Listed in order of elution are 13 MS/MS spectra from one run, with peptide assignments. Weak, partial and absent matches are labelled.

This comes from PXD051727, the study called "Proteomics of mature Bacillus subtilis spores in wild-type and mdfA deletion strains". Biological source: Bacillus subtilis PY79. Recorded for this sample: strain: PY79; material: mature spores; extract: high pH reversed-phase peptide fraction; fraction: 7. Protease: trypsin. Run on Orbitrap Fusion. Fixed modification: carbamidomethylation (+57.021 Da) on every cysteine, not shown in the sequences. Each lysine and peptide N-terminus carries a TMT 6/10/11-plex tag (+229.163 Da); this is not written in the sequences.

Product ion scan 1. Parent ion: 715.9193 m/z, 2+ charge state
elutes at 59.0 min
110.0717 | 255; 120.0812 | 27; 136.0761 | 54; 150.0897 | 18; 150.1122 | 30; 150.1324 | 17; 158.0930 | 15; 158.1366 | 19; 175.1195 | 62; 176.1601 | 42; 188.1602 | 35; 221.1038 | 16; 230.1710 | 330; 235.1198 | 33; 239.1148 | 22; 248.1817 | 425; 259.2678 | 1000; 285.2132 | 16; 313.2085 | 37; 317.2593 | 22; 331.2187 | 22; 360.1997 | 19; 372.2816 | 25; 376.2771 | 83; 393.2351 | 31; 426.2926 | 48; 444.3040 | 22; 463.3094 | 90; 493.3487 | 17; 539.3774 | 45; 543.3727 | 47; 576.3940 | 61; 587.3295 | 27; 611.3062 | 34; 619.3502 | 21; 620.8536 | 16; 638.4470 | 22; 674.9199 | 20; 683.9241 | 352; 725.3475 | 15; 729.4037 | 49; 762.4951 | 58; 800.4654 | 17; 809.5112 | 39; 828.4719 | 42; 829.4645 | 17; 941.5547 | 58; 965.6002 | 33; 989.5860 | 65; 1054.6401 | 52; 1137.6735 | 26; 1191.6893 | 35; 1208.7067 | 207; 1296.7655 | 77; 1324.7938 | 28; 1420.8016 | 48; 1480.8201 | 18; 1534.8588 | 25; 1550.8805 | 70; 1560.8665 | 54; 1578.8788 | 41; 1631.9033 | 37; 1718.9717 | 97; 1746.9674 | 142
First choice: M(ox)LLVGNVGINR - fairly high
Calculated mass: 1429.8278 Da
Precursor neutral mass: 1429.824 Da
Residues the ladder does not order: G5-N10
Interpreted peaks:
175.1195 → y1 +R
729.4037 → y7
828.4719 → y8 +V
941.5547 → y9 +L
1054.6401 → y10 +L
158.0930 → y1-NH3
426.2926 → b2-CH4SO
539.3774 → b3-CH4SO
638.4470 → b4-CH4SO
809.5112 → b6-CH4SO
965.6002 → b8-CH4SO
683.9241 → parent-CH4SO^2+
230.1710 → intact tag

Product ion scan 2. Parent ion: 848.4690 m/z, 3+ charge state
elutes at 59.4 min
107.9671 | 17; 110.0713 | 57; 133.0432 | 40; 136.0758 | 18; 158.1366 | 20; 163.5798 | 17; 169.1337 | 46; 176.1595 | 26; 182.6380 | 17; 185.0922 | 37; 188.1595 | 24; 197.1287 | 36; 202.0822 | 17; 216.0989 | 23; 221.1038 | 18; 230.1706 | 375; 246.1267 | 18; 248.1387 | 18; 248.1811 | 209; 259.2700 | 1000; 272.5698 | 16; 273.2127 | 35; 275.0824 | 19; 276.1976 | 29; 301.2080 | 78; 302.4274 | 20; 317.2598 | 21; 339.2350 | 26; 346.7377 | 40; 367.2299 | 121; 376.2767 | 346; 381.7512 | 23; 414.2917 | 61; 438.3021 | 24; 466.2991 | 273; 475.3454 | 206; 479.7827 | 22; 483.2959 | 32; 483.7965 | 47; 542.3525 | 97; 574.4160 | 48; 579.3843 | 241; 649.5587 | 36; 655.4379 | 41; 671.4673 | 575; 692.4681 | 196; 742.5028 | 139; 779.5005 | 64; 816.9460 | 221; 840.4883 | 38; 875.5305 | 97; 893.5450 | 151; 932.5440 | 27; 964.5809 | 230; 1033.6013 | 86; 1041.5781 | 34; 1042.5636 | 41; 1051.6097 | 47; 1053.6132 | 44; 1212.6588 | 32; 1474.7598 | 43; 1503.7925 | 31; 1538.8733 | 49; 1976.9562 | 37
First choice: HVIISNASCTTNCLAPVVK with an M+1 precursor - high
Calculated mass: 2541.3813 Da
Precursor neutral mass: 2542.385 Da (M+1 peak)
Residues the ladder does not order: C9-L14
Interpreted peaks:
376.2767 → y1 +K
475.3454 → y2 +V
574.4160 → y3 +V
671.4673 → y4 +P
742.5028 → y5 +A
367.2299 → b1 +H
466.2991 → b2 +V
579.3843 → b3 +I
692.4681 → b4 +I
346.7377 → b4^2+
779.5005 → b5 +S
893.5450 → b6 +N
964.5809 → b7 +A
1051.6097 → b8 +S
1474.7598 → y11-NH3
875.5305 → b6-H2O
1033.6013 → b8-H2O
339.2350 → a1
438.3021 → a2
169.1337 → int PV-CO
197.1287 → int PV
202.0822 → int SN
216.0989 → int TN
275.0824 → int NC
110.0713 → imm H
133.0432 → imm C(cam)
230.1706 → intact tag

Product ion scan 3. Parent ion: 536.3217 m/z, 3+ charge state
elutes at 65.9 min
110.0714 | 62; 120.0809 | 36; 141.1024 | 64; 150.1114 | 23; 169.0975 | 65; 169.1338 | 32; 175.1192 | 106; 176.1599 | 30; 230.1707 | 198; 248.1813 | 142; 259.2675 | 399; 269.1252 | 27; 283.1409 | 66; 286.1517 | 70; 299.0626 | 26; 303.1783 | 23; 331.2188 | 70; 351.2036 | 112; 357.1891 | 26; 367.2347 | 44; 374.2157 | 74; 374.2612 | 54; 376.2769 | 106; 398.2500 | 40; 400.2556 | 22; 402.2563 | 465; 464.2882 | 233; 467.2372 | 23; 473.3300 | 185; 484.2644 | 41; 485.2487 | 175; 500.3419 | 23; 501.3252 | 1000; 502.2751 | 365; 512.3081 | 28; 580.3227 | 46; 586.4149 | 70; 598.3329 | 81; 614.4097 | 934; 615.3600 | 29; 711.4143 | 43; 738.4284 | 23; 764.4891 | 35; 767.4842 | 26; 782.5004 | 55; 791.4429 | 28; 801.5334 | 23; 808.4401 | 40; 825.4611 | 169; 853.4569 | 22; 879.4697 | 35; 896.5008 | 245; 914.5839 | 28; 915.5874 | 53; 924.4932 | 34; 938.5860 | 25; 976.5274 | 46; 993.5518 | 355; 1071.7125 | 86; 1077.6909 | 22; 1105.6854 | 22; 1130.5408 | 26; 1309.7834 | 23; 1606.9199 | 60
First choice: TAVLPAN(-nh3)LIQAQR - low
Precursor neutral mass: 1605.943 Da
Interpreted peaks:
175.1192 → y1 +R
303.1783 → y2 +Q
374.2157 → y3 +A
502.2751 → y4 +Q
615.3600 → y5 +I
825.4611 → y7 +N(-nh3)L
896.5008 → y8 +A
993.5518 → y9 +P
331.2188 → b1 +T
402.2563 → b2 +A
501.3252 → b3 +V
614.4097 → b4 +L
782.5004 → b6 +PA
1105.6854 → b9 +N(-nh3)LI
286.1517 → y2-NH3
357.1891 → y3-NH3
484.2644 → y4-H2O
485.2487 → y4-NH3
598.3329 → y5-NH3
711.4143 → y6-NH3
808.4401 → y7-NH3
879.4697 → y8-NH3
976.5274 → y9-NH3
764.4891 → b6-H2O
374.2612 → a2
473.3300 → a3
586.4149 → a4
1077.6909 → a9
141.1024 → int PA-CO
169.0975 → int PA
230.1707 → intact tag

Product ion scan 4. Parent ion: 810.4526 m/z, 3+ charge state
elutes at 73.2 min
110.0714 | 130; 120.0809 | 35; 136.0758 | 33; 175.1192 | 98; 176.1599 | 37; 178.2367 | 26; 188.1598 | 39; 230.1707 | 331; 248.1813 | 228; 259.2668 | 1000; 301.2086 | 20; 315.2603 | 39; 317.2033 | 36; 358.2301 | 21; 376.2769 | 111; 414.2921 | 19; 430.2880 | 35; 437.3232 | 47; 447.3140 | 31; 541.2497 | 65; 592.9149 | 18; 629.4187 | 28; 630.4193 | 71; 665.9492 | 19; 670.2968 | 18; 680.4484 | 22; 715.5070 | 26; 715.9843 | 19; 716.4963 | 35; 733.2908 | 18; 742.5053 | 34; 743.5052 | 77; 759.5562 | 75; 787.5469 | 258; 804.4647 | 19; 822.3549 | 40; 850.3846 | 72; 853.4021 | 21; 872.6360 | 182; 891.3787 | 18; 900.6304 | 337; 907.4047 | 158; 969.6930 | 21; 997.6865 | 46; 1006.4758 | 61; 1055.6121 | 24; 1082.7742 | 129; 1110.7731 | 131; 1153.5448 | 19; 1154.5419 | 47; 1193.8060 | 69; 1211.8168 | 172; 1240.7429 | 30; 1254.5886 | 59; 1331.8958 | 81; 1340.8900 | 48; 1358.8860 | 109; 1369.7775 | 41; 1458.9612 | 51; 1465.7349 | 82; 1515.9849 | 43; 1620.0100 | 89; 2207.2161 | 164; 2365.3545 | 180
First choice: SLKLPITFVGPM(ox)ENHDR with an M+1 precursor - high
Calculated mass: 2427.3350 Da
Precursor neutral mass: 2428.336 Da (M+1 peak)
Residues the ladder does not order: V9-M12, N14-D16
Interpreted peaks:
175.1192 → y1 +R
541.2497 → y4 +NHD
670.2968 → y5 +E
317.2033 → b1 +S
430.2880 → b2 +L
787.5469 → b3 +K
900.6304 → b4 +L
997.6865 → b5 +P
1110.7731 → b6 +I
1211.8168 → b7 +T
1358.8860 → b8 +F
850.3846 → y7-CH4SO
907.4047 → y8-CH4SO
1006.4758 → y9-CH4SO
1153.5448 → y10-CH4SO
1254.5886 → y11-CH4SO
1193.8060 → b7-H2O
759.5562 → a3
872.6360 → a4
969.6930 → a5
1082.7742 → a6
110.0714 → imm H
120.0809 → imm F
230.1707 → intact tag
1154.5419 → y10-CH4SO isotope

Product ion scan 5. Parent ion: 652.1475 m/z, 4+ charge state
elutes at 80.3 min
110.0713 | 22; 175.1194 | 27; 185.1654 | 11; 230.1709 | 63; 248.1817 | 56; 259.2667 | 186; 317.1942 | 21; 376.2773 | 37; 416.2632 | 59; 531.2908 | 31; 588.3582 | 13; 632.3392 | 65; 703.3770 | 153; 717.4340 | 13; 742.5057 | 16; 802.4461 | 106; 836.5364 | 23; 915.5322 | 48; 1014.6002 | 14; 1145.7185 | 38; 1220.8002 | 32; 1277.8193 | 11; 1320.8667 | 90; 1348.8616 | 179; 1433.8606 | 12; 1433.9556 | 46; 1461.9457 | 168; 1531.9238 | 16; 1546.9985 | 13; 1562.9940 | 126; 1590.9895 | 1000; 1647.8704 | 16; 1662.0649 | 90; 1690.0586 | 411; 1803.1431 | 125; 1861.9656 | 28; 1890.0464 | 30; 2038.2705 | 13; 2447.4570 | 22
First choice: KFKEGAIEVLVATDVAAR with an M+1 precursor - high
Calculated mass: 2603.5619 Da
Precursor neutral mass: 2604.561 Da (M+1 peak)
Residues the ladder does not order: K1-E4
Interpreted peaks:
175.1194 → y1 +R
317.1942 → y3 +AA
416.2632 → y4 +V
531.2908 → y5 +D
632.3392 → y6 +T
703.3770 → y7 +A
802.4461 → y8 +V
915.5322 → y9 +L
1014.6002 → y10 +V
1220.8002 → b4
1277.8193 → b5 +G
1348.8616 → b6 +A
1461.9457 → b7 +I
1590.9895 → b8 +E
1690.0586 → b9 +V
1803.1431 → b10 +L
1320.8667 → a6
1433.9556 → a7
1562.9940 → a8
1662.0649 → a9
230.1709 → intact tag

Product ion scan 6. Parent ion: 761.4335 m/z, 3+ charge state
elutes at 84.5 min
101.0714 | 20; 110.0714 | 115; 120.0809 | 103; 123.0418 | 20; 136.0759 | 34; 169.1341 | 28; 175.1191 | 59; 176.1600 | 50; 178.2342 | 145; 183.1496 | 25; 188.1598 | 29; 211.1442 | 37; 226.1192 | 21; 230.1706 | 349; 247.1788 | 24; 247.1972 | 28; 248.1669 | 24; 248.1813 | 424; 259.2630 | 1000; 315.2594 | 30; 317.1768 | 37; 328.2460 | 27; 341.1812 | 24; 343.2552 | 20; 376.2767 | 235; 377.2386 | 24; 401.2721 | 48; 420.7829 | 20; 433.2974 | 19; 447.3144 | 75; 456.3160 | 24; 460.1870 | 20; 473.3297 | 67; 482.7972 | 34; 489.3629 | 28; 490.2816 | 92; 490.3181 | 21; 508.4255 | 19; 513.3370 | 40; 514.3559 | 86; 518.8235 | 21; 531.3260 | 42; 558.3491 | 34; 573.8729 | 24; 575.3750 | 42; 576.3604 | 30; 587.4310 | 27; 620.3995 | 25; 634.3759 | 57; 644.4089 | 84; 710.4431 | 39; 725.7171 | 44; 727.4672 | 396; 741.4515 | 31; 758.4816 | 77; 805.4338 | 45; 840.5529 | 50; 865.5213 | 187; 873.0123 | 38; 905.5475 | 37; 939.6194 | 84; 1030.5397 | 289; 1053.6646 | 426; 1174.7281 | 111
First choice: RLIDIVNPTPQTVDALMR with an M+1 precursor - fairly high
Calculated mass: 2280.2827 Da
Precursor neutral mass: 2281.279 Da (M+1 peak)
Residues the ladder does not order: R1-D4, P8-T9, P10-Q11, T12-D14, A15-M17
Interpreted peaks:
175.1191 → y1 +R
490.2816 → y4 +ALM
805.4338 → y7 +TVD
1030.5397 → y9 +PQ
727.4672 → b4
840.5529 → b5 +I
420.7829 → b5^2+
939.6194 → b6 +V
1053.6646 → b7 +N
710.4431 → b4-NH3
518.8235 → b7-NH3^2+
101.0714 → imm Q
230.1706 → intact tag

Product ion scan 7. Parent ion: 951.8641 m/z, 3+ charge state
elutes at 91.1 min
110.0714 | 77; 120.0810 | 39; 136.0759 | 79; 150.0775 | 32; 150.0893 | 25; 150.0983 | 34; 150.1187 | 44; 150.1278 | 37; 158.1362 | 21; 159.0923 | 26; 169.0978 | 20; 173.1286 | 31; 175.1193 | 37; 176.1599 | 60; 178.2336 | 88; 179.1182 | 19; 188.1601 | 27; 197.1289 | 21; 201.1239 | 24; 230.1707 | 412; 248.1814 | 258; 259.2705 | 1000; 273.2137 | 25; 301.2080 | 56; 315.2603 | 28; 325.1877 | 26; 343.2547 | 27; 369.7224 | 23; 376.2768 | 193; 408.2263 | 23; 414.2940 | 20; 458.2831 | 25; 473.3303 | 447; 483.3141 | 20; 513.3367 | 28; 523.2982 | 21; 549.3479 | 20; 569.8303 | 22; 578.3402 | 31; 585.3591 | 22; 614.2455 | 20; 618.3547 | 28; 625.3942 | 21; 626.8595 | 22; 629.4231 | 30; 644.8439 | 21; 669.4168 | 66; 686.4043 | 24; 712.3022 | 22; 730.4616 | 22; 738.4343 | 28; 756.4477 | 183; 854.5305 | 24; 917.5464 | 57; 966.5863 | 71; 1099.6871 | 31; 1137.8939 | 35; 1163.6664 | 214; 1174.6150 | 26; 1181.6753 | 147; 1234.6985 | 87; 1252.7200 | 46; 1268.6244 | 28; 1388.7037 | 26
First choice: TQPLSPLNTAYVIYTSGSTGVPK with an M+1 precursor - fairly high
Calculated mass: 2851.5737 Da
Precursor neutral mass: 2852.570 Da (M+1 peak)
Residues the ladder does not order: T1-L4, P6-L7, N8-T9, Y11-S18, G20-V21
Interpreted peaks:
376.2768 → y1 +K
473.3303 → y2 +P
629.4231 → y4 +GV
730.4616 → y5 +T
669.4168 → b4
756.4477 → b5 +S
966.5863 → b7 +PL
1181.6753 → b9 +NT
1252.7200 → b10 +A
523.2982 → y9-NH3^2+
738.4343 → b5-H2O
1163.6664 → b9-H2O
1234.6985 → b10-H2O
325.1877 → int PLN
136.0759 → imm Y
230.1707 → intact tag

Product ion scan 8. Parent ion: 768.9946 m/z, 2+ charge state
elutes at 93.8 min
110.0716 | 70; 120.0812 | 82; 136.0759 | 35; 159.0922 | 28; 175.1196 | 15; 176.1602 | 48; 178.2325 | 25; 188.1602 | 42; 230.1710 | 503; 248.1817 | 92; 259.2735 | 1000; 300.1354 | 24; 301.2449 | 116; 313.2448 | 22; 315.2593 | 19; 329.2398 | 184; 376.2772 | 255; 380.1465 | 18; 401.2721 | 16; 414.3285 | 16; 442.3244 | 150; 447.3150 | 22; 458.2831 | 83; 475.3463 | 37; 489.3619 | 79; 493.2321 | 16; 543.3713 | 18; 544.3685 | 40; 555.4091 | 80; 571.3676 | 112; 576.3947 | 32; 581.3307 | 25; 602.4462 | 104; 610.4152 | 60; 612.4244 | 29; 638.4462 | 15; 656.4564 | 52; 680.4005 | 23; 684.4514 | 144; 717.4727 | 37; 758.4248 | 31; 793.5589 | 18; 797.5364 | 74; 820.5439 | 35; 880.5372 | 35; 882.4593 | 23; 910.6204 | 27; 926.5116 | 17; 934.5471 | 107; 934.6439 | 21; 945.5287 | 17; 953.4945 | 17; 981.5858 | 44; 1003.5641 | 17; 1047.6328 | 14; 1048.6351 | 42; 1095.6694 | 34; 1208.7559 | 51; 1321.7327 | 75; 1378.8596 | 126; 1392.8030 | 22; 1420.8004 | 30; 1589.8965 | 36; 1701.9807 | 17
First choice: VLLTYDLLK with an M+1 precursor - high
Calculated mass: 1534.9740 Da
Precursor neutral mass: 1535.975 Da (M+1 peak)
Residues the ladder does not order: none
Interpreted peaks:
376.2772 → y1 +K
489.3619 → y2 +L
602.4462 → y3 +L
717.4727 → y4 +D
880.5372 → y5 +Y
981.5858 → y6 +T
329.2398 → b1 +V
442.3244 → b2 +L
555.4091 → b3 +L
656.4564 → b4 +T
934.5471 → b6 +YD
1047.6328 → b7 +L
638.4462 → b4-H2O
301.2449 → a1
414.3285 → a2
380.1465 → int TYD
493.2321 → int LTYD
136.0759 → imm Y
230.1710 → intact tag
1048.6351 → b7 isotope

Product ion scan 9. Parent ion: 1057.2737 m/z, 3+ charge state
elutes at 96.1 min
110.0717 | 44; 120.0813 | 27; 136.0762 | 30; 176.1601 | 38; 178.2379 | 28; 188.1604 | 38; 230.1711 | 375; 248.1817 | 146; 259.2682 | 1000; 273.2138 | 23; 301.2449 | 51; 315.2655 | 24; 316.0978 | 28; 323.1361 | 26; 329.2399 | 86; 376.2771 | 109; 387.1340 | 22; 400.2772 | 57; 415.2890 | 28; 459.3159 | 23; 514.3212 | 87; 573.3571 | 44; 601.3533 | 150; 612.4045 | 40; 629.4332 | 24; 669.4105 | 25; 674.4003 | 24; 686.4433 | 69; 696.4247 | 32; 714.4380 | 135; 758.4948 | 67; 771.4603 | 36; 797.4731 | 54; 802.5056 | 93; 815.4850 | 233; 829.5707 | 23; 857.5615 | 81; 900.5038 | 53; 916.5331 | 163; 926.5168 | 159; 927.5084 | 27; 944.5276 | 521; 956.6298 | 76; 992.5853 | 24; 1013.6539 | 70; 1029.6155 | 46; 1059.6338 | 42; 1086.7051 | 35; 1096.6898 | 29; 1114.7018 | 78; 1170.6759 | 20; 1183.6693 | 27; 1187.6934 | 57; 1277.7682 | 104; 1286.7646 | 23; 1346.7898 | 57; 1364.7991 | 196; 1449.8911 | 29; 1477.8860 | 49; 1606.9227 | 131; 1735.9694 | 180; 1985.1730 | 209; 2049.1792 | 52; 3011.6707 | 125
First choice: GKNVVGTYSIEEFVQSLETPRK with an M+1 precursor - high
Calculated mass: 3167.7799 Da
Precursor neutral mass: 3168.799 Da (M+1 peak)
Residues the ladder does not order: G1-N3, S16-T19, P20-R21
Interpreted peaks:
376.2771 → y1 +K
629.4332 → y3 +PR
1059.6338 → y7
1187.6934 → y8 +Q
1286.7646 → y9 +V
758.4948 → b3 +GKN
857.5615 → b4 +V
956.6298 → b5 +V
1013.6539 → b6 +G
1114.7018 → b7 +T
1277.7682 → b8 +Y
1364.7991 → b9 +S
1477.8860 → b10 +I
1606.9227 → b11 +E
1735.9694 → b12 +E
612.4045 → y3-NH3
1170.6759 → y8-NH3
1096.6898 → b7-H2O
1346.7898 → b9-H2O
829.5707 → a4
1086.7051 → a7
1449.8911 → a10
120.0813 → imm F
136.0762 → imm Y
230.1711 → intact tag

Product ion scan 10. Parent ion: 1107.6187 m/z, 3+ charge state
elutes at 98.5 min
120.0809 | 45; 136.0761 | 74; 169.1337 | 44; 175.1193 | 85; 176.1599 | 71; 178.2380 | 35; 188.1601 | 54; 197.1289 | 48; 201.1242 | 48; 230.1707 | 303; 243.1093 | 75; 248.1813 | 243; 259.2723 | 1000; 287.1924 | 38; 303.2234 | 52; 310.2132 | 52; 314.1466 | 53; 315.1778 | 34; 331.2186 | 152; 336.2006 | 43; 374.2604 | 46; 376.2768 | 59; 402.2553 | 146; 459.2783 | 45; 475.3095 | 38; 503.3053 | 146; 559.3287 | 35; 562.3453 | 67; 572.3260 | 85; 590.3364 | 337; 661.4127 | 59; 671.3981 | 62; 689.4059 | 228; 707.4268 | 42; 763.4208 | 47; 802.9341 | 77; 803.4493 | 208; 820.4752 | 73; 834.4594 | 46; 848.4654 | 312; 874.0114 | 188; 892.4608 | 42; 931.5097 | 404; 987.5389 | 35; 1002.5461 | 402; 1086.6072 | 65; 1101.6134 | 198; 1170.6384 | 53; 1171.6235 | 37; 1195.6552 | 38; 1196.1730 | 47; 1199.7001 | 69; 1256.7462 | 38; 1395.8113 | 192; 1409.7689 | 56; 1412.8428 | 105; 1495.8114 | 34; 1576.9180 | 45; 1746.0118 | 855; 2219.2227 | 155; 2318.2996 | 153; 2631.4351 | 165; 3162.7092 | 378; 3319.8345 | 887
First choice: TATSVNQAVSIASDIGYPVLVRPSYVLGGR with an M+1 precursor - fairly high
Calculated mass: 3318.8139 Da
Precursor neutral mass: 3319.834 Da (M+1 peak)
Residues the ladder does not order: S10-D14, I15-Y17, P18-R22, P23-G29
Interpreted peaks:
175.1193 → y1 +R
848.4654 → y8
1412.8428 → y13
1746.0118 → y16 +IGY
2219.2227 → y21
2318.2996 → y22 +V
2631.4351 → y25 +NQA
331.2186 → b1 +T
402.2553 → b2 +A
503.3053 → b3 +T
590.3364 → b4 +S
689.4059 → b5 +V
803.4493 → b6 +N
931.5097 → b7 +Q
1002.5461 → b8 +A
1101.6134 → b9 +V
987.5389 → y9-NH3
1086.6072 → y10-NH3
1199.7001 → y11-NH3
1395.8113 → y13-NH3
572.3260 → b4-H2O
671.3981 → b5-H2O
1170.6384 → b10-H2O
1171.6235 → b10-NH3
303.2234 → a1
374.2604 → a2
475.3095 → a3
562.3453 → a4
661.4127 → a5
3319.8345 → parent
169.1337 → int PV-CO
197.1289 → int PV
201.1242 → int SI
243.1093 → int NQ
310.2132 → int PVL
314.1466 → int NQA
136.0761 → imm Y
230.1707 → intact tag

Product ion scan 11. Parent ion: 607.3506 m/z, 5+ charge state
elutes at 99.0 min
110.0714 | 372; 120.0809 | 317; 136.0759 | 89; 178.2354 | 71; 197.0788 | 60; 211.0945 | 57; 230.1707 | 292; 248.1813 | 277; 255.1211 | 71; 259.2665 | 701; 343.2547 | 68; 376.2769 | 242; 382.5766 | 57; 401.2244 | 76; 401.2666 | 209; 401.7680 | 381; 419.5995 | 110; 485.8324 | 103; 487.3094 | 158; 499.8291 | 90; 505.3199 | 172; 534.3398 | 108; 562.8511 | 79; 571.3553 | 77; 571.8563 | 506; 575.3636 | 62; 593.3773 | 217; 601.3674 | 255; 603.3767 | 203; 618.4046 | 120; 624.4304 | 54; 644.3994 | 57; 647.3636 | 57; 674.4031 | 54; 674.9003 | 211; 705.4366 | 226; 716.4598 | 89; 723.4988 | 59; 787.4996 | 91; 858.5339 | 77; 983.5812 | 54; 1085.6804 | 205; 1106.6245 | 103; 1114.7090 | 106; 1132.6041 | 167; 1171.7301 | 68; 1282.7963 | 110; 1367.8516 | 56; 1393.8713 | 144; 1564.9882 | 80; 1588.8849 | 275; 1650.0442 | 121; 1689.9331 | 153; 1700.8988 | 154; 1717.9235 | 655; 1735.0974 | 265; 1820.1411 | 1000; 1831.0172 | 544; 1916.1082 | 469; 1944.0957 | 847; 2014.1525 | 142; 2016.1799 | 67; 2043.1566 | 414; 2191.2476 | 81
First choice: AFRPEFINRIDEIIVFHSLEK with an M+1 precursor - fairly high
Calculated mass: 3030.7061 Da
Precursor neutral mass: 3031.717 Da (M+1 peak)
Residues the ladder does not order: A1-D11, F16-H17
Interpreted peaks:
376.2769 → y1 +K
505.3199 → y2 +E
618.4046 → y3 +L
705.4366 → y4 +S
601.3674 → y8^2+
1588.8849 → b11
1717.9235 → b12 +E
1831.0172 → b13 +I
1944.0957 → b14 +I
2043.1566 → b15 +V
487.3094 → y2-H2O
1700.8988 → b12-NH3
1689.9331 → a12
1916.1082 → a14
110.0714 → imm H
120.0809 → imm F
230.1707 → intact tag

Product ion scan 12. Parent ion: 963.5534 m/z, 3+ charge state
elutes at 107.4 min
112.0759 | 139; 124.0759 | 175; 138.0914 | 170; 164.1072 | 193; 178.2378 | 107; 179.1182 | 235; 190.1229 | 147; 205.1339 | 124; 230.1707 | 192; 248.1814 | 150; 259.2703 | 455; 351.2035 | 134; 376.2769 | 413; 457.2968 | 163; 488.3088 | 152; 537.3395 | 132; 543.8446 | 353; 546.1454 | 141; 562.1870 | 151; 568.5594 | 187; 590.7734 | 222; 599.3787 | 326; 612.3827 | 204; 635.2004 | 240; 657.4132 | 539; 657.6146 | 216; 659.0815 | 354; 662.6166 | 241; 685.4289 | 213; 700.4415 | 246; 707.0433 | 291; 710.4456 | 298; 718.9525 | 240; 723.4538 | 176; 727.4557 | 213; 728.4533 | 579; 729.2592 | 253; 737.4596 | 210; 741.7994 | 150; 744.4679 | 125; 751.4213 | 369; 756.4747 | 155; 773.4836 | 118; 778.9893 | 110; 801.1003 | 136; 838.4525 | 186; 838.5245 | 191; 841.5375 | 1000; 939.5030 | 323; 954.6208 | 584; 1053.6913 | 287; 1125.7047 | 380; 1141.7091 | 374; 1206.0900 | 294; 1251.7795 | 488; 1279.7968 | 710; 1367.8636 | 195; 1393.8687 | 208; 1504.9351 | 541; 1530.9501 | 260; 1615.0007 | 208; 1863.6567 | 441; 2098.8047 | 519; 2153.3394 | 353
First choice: NIISALIVPTDTPGLTITSPYDK with an M+1 precursor - high
Calculated mass: 2886.6360 Da
Precursor neutral mass: 2887.638 Da (M+1 peak)
Residues the ladder does not order: N1-I2, I3-S4, P9-I17, P20-D22
Interpreted peaks:
376.2769 → y1 +K
751.4213 → y4 +PYD
838.4525 → y5 +S
939.5030 → y6 +T
457.2968 → b2 +NI
657.4132 → b4 +IS
728.4533 → b5 +A
841.5375 → b6 +L
954.6208 → b7 +I
1053.6913 → b8 +V
710.4456 → b5-H2O
230.1707 → intact tag

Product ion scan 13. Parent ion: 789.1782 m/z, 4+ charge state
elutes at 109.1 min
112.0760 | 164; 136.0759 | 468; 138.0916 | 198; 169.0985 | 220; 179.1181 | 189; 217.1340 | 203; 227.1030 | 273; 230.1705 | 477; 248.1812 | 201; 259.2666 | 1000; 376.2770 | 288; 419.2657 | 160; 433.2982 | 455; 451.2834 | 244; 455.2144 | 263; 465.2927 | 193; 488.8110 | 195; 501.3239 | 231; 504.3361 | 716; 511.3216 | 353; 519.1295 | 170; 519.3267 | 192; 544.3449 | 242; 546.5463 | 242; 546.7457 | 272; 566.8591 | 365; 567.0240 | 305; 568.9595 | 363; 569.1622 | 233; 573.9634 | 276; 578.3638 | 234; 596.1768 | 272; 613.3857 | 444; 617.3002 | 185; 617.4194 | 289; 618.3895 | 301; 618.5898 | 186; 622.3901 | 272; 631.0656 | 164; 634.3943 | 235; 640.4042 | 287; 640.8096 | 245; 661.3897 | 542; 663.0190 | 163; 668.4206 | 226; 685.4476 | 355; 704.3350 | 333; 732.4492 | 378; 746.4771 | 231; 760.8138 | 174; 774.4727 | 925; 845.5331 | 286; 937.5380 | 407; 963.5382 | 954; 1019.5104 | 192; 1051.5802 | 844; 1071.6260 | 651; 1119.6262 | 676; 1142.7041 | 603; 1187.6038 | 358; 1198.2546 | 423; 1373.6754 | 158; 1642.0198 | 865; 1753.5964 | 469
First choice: LQTLYDVGLGYITLGQPATTLSGGEAQR with an M+2 precursor - fairly high
Calculated mass: 3150.6764 Da
Precursor neutral mass: 3152.684 Da (M+2 peak)
Residues the ladder does not order: L1-L4, Y5-D6, V7-G8, L9-Q16, P17-A18, T19-L21, G23-R28
Interpreted peaks:
617.3002 → y6
704.3350 → y7 +S
1019.5104 → y10 +TTL
1187.6038 → y12 +PA
685.4476 → b4
963.5382 → b6 +YD
1119.6262 → b8 +VG
668.4206 → b4-NH3
136.0759 → imm Y
230.1705 → intact tag